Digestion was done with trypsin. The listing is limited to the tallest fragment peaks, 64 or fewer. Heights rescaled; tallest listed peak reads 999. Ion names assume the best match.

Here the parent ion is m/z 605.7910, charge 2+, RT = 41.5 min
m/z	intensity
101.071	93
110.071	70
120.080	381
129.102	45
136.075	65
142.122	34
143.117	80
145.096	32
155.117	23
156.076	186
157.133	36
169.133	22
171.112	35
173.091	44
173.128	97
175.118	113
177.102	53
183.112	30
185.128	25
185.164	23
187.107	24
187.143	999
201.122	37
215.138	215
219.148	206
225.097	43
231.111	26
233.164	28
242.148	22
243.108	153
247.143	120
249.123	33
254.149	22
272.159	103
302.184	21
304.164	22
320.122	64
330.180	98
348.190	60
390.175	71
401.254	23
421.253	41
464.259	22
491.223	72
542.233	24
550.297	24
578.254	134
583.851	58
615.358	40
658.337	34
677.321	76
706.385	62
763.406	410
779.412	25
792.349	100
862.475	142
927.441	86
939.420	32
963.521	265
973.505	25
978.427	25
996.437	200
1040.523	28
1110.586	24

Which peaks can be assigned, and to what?
  110.071 Imm-H
  120.080 Imm-F
  143.117 internal-LG-CO
  156.076 y1
  171.112 internal-LG
  187.107 internal-VS
  187.143 a2
  215.138 b2
  225.097 y2-H2O
  231.111 internal-TF-H2O
  243.108 y2
  249.123 internal-TF
  254.149 b3-H2O
  272.159 b3
  320.122 internal-GFD
  390.175 y3
  491.223 y4
  578.254 y5
  677.321 y6
  792.349 y7
  939.420 y8
  978.427 y9-H2O
  996.437 y9

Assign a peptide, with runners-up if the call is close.
TLGFDVSTFSH (very high, 99%)

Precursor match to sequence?
The theoretical m/z is 605.7906, which gives an error of +0.7 ppm.

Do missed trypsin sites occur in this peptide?
No missed cleavages.